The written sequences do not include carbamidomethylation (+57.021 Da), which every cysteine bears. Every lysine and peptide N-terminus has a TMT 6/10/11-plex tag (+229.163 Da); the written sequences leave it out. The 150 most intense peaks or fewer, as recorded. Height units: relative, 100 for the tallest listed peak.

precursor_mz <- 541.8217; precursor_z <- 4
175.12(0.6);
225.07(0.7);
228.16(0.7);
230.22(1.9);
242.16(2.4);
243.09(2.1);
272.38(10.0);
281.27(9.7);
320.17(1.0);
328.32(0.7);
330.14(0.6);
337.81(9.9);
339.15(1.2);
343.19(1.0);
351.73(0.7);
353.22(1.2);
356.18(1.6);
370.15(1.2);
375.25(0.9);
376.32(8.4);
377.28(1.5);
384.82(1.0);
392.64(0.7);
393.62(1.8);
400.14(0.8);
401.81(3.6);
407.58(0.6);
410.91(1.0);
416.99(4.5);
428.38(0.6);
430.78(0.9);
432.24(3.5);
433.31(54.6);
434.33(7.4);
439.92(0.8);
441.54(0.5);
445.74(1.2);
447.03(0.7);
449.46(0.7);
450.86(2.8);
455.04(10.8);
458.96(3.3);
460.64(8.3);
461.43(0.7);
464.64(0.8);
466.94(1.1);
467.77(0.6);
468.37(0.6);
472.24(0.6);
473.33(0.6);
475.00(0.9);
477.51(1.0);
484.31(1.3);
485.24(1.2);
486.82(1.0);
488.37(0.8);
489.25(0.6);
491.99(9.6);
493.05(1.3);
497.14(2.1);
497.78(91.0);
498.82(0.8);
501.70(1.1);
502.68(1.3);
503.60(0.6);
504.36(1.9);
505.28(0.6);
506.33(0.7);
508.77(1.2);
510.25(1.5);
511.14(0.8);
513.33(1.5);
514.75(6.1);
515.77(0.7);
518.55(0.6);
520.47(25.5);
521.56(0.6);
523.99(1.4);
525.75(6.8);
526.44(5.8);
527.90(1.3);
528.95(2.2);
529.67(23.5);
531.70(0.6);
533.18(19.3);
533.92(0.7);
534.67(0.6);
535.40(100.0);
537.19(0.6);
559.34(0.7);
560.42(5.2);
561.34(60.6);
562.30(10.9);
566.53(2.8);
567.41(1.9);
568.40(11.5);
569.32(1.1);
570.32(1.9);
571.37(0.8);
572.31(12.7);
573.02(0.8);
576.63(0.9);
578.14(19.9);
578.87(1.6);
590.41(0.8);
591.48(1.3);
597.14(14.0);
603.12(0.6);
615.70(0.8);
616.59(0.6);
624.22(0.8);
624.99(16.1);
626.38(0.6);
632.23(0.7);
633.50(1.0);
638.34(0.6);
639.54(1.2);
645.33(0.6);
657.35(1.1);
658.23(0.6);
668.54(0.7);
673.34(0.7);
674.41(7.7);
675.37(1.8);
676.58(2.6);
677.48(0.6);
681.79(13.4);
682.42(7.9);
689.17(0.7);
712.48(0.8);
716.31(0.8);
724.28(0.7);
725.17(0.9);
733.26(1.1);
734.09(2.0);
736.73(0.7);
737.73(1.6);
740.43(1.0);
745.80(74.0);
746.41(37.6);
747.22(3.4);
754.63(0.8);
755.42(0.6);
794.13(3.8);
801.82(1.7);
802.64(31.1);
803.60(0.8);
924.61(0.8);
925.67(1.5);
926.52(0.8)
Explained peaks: y1 +K 376.32, y2 +G 433.31, y3 +Q 561.34, y3^2+ 281.27, y4 +L 674.41, y4^2+ 337.81, y5^2+ +Q 401.81, y6^2+ +N 458.96, b6^2+ 568.40, b7^2+ +L 624.99, b8^2+ +N 681.79, b9^2+ +Q 746.41, y5 or b10^2+ 802.64, y1 13C 377.28, y2 13C 434.33, y3 13C 562.30, y4 13C 675.37
Peptide: KGTDFQLNQLQGK - 99%
Mods: only the fixed ones; Elemental formula: C88[13C]12H165N22[15N]3O27; Bond coverage: 7 of 12; Order not fixed by the main ion series: K1-Q6

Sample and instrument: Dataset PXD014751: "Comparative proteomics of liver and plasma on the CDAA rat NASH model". Sample source (organism): Rattus norvegicus. The digesting enzyme was trypsin. Peptides were fragmented with CID and the spectra were recorded on Orbitrap Fusion Lumos. Fragment m/z values are accurate only to about 0.5.